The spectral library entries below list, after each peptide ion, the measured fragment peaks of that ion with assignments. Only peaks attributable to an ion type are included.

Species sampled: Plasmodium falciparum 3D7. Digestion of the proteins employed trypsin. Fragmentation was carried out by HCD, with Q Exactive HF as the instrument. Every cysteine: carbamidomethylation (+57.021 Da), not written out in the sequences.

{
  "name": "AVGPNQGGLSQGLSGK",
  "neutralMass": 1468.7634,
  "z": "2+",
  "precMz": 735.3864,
  "ms2": {"1299.658": [20, "y14"],"1031.551": [20, "y11"],"903.490": [68, "y10"],"846.471": [25, "y9"],"676.354": [29, "y7"],"550.270": [19, "b6-17"],"461.271": [28, "y5"],"291.167": [40, "y3"],"228.134": [22, "b3"],"204.133": [21, "y2"],"200.140": [19, "a3"],"171.113": [31, "b2"],"147.113": [39, "y1"],"143.118": [29, "a2"],"130.087": [23, "y1-17"],"129.103": [100, "y1-18"]}
}
Assignment confidence: very strong